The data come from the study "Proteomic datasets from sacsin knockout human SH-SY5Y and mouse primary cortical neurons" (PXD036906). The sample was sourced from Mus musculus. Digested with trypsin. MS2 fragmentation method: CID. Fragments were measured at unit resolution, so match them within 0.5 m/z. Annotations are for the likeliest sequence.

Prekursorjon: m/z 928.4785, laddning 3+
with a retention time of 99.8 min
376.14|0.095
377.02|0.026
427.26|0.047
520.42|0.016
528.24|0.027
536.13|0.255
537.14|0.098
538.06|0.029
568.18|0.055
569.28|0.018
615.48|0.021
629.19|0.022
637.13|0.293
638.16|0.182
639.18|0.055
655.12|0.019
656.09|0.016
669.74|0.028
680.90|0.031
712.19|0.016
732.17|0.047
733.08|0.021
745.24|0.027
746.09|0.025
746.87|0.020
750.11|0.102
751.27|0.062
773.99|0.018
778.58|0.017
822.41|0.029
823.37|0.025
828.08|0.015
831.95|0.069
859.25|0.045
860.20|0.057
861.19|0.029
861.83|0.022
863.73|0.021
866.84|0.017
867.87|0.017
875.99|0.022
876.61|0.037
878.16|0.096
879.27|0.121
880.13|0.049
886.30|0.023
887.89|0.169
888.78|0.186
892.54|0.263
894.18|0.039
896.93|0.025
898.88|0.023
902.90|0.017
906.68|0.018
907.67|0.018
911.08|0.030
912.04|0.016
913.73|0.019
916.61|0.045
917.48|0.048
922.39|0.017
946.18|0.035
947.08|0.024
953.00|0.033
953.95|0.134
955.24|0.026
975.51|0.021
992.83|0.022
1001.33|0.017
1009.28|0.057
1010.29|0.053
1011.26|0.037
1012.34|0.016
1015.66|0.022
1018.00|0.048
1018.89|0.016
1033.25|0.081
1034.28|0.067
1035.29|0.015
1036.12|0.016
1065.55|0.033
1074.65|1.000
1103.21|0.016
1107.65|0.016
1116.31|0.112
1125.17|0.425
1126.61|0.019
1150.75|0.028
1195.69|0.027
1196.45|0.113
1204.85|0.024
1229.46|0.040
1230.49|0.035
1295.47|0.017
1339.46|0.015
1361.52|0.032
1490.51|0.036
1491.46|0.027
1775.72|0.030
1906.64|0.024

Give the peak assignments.
y1 +K(+229.16) 376.14; y2 +C(+57.02) 536.13; y3 +T 637.13; y4 +L 750.11; y5 +Q 878.16; y6 +M 1009.28; y13^2 875.99; b3 +(+229.16)-PQI 568.18; b6 +SGF 859.25; b7 +S 946.18; b8 +S 1033.25; b10 +PV 1229.46; b11^2 +M 680.90; b12^2 +E 745.24; b15^2 +GDL 887.89; y4-H2O 732.17; y5-H2O 860.20; b15-H2O^2 or b15-NH3^2 879.27; y15-H2O^2 or b16^2 953.95; y1 M+1 377.02; y2 M+1 537.14; b3 M+1 569.28; y4-H2O M+1 733.08; y4 M+1 751.27; y5-H2O M+1 861.19; b7 M+1 947.08; b8 M+1 1034.28; b10 M+1 1230.49

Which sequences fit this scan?
#1 (+229.16)-PQISGFSSPVMEGDLMQLTC(+57.02)K(+229.16)	confident, 99%

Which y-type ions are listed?
y1, y2, y3, y4, y5, y6 and y13.

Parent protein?
Cell adhesion molecule 2 (Cadm2, Q8BLQ9), residues 127 to 147.

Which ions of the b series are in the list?
b3, b6, b7, b8, b10, b11, b12 and b15.